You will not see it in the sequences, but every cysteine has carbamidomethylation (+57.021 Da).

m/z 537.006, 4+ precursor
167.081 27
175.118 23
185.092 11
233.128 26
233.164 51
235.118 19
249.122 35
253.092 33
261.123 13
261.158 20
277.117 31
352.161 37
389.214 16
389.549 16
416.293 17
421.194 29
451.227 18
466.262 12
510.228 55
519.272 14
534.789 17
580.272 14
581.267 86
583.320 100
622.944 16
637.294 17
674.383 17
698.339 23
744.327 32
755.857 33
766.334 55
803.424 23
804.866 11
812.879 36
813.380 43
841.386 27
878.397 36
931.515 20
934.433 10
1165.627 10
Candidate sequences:
  IFEMNDDDPHKEEEIRK	0.99
PTMs: none
Share of listed intensity explained: 43%
Species: Homo sapiens
Order not fixed by the main ion series: I1-F2, I15-K17
Peak labels:
mz,ion
233.164,a2
261.158,b2
389.214,y9+++
389.549,y9+++ isotope
416.293,y3
466.262,y7++
534.789,y8++
583.320,y9++
674.383,y5
698.339,y11++
755.857,y12++
803.424,y6
812.879,y13++
813.380,y13++ isotope
878.397,y14++
931.515,y7
1165.627,y9

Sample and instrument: The sample originates from Homo sapiens. Recorded for this sample: strain: LoVo. Fragmentation by HCD.